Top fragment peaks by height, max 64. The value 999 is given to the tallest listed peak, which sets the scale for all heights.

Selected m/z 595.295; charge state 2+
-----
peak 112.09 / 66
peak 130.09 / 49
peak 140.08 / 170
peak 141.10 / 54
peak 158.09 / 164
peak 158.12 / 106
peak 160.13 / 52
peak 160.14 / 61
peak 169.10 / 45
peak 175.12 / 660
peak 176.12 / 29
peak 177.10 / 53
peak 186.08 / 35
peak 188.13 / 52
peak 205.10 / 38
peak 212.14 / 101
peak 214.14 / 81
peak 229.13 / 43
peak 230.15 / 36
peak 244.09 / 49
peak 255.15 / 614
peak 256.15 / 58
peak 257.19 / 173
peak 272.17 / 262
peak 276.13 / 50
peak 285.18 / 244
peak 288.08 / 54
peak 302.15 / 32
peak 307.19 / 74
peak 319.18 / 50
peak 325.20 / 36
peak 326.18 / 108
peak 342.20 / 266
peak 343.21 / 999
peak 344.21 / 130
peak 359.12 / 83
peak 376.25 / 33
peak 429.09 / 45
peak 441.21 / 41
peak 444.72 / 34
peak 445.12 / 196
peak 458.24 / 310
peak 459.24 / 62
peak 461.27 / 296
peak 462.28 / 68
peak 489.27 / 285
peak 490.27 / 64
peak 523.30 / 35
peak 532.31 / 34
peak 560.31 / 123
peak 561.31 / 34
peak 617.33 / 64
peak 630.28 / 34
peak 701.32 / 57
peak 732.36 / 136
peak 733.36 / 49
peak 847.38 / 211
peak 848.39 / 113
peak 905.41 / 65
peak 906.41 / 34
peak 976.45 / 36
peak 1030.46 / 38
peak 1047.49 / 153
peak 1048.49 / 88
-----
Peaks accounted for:
- 175.12: y1+
- 847.38: y6+
- 272.17: b3+
- 343.21: b4+
- 158.09: y1-NH3+
- 325.20: b4-H2O+
- 244.09: a3+
- 326.18: b4-NH3+ or b7-H2O++
- 848.39: y6+ isotope
Proposed peptide: [+42.0106]-ASAAARVWC[+57.0215]R 0.60; anything else 0.40
Observed mass: 1188.575 Da

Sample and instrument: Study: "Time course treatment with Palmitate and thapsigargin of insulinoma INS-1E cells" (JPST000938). Origin (species): Rattus rattus. The sample: material: INS-1E insulinoma cells; strain: INS-1E. The protease here was trypsin. MS/MS on LTQ Orbitrap Velos, fragmentation by HCD. Fragment m/z values are accurate only to about 0.5.